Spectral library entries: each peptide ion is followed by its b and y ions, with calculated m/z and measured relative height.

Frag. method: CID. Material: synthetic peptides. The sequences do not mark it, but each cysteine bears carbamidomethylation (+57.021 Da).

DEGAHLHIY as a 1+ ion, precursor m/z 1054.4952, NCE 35
432.224	3	y3
510.194	8	b5
545.308	2	y4
623.278	32	b6
682.367	5	y5
753.404	1	y6
760.337	57	b7
810.426	11	y7
873.421	100	b8
939.468	17	y8

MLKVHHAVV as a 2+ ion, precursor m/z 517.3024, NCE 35
217.155	10	y2
245.132	4	b2
373.227	2	b3
373.710	2	b6^2
395.240	13	y7^2
409.229	18	b7^2
425.251	8	y4
451.782	4	y8^2
458.763	100	b8^2
472.295	8	b4
562.310	4	y5
609.354	9	b5
661.378	9	y6
746.413	5	b6
789.473	10	y7
817.450	8	b7
902.557	1	y8
916.519	1	b8

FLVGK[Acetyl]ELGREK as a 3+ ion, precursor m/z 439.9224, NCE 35
261.160	12	b2
360.228	1	b3
479.769	11	y8^2
529.304	100	y9^2
585.846	5	y10^2
586.327	3	b10^2

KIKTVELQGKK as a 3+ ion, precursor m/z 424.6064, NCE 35
287.190	7	y5^2
332.229	13	y3
406.766	100	b7^2
460.288	7	y4
471.329	7	b4
499.306	7	b9^2
515.816	13	y9^2
563.353	20	b10^2
572.358	53	y10^2
573.372	20	y5

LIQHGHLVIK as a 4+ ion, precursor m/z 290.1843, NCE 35
227.175	3	b2
236.678	4	y4^2
260.197	4	y2
300.180	1	b8^3
305.208	53	y5^2
311.187	16	y8^3
333.719	3	y6^2
337.875	4	b9^3
343.690	11	b6^2
348.882	100	y9^3
359.265	2	y3
400.232	3	b7^2
402.248	11	y7^2
449.767	2	b8^2

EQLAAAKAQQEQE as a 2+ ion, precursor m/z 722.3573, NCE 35
258.108	17	b2
276.119	13	y2
371.193	6	b3
392.222	2	b8^2
405.162	12	y3
442.230	7	b4
456.251	6	b9^2
513.267	13	b5
520.280	2	b10^2
533.220	30	y4
537.265	3	y10^2
584.304	31	b6
584.801	24	b11^2
593.807	17	y11^2
648.831	100	b12^2
657.836	64	y12^2
661.279	17	y5
712.399	18	b7
732.316	14	y6
783.436	20	b8
860.411	45	y7
911.495	45	b9
931.448	44	y8
1002.485	45	y9
1039.553	33	b10
1073.522	27	y10
1168.596	36	b11
1186.606	14	y11

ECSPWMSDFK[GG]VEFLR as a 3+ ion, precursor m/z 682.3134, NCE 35
288.203	6	y2
290.081	5	b2
332.195	5	y5^2
377.113	2	b3
435.271	33	y3
453.264	41	y6^2
526.798	39	y7^2
564.314	70	y4
584.311	21	y8^2
627.828	66	y9^2
660.245	9	b5
663.382	73	y5
691.779	4	b10^2
693.348	14	y10^2
741.313	1	b11^2
786.387	22	y11^2
791.285	3	b6
805.834	1	b12^2
834.914	72	y12^2
878.317	100	b7
879.369	16	b13^2
905.520	4	y6
958.445	2	y14^2
993.344	3	b8
1052.589	3	y7
1140.412	2	b9
1254.648	1	y9

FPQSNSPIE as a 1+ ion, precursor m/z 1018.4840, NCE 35
358.197	26	y3
373.187	6	b3
445.229	24	y4
460.219	5	b4
559.272	4	y5
574.262	29	b5
646.304	16	y6
661.294	100	b6
758.347	6	b7
774.363	24	y7
871.431	87	b8